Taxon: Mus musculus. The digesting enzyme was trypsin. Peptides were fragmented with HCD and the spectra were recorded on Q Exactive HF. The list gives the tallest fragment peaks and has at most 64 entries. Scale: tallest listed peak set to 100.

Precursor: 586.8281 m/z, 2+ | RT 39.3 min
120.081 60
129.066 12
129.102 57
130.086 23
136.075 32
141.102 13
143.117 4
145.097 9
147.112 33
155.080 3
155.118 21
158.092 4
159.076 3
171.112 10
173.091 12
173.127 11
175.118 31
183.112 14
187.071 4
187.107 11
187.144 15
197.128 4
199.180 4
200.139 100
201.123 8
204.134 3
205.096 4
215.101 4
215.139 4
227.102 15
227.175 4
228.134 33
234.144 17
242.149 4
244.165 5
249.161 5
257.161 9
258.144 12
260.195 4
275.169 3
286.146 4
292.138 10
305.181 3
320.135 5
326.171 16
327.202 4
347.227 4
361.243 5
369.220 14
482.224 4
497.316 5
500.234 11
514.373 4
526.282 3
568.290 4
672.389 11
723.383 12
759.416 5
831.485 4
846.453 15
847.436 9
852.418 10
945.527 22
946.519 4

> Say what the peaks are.
| m/z | ion |
|---|---|
| 200.139 | a2 |
| 129.102 | y1-H2O |
| 147.112 | y1 |
| 228.134 | b2 |
| 130.086 | y1-NH3 |
| 945.527 | y9 |
| 234.144 | y2 |
| 326.171 | internal-PEV |
| 846.453 | y8 |
| 672.389 | y6 |
| 759.416 | y7 |
| 347.227 | y3 |
| 327.202 | b3 |
| 526.282 | internal-PEVIS |

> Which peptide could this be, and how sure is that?
NIVSSPEVISK
Est. probability: 0.99

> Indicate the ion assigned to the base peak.
Ion a2 is the peak at m/z 200.139: the first 2 residues (NI), charge 1+, minus CO.

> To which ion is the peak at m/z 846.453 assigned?
m/z 846.453 is assigned as y8, that is, the last 8 residues (SSPEVISK), charge 1+.